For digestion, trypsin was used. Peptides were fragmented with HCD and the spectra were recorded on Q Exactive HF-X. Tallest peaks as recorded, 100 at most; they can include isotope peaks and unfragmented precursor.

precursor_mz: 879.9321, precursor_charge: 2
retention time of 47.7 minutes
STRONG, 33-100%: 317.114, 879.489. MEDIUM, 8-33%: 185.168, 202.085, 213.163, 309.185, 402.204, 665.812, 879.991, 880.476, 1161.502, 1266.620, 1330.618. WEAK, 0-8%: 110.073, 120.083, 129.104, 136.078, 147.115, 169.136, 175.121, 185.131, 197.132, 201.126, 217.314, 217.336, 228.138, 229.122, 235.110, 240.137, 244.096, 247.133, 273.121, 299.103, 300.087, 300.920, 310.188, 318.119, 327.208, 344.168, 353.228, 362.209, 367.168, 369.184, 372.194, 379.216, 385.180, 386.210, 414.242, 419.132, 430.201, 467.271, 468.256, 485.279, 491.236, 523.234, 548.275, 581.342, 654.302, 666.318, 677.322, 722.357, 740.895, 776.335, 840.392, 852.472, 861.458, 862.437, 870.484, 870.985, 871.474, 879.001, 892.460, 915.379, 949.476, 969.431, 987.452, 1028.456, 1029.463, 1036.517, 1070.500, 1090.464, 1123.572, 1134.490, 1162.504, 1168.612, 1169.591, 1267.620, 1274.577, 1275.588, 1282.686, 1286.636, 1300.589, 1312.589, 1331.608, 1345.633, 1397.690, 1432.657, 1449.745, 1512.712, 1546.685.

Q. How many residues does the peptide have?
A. Residue count: 16.

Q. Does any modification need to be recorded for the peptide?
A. Nope.

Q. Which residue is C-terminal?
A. It is aspartate (D).

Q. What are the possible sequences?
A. VLNSAIANAEHNYDLD
Assignment confidence: near certain, 99%
Competing matches: none in contention

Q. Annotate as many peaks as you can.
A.
mz,ion
185.168,a2
213.163,b2
1161.502,y10
1274.577,y11
485.279,b5
1162.504,y10 13C
467.271,b5-H2O
136.078,imm. Y
247.133,y2
327.208,b3
1090.464,y9
1512.712,b14
776.335,y6
1432.657,y13
1275.588,y11 13C
229.122,y2-H2O
1345.633,y12
468.256,b5-NH3
110.073,imm. H
1546.685,y14
414.242,b4
581.342,b6-NH3
1397.690,b13

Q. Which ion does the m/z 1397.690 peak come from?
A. The peak at m/z 1397.690 is assigned to b13, which represents the first 13 residues (VLNSAIANAEHNY), charge 1+.

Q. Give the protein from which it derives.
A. Large ribosomal subunit protein uL22 (rplV, A0A1D2LCI4, Brochothrix thermosphacta), residues 54 to 69.

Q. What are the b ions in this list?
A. b2, b3, b4, b5, b13 and b14.

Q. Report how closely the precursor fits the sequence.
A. The computed m/z is 879.9183; the error is therefore +15.7 ppm.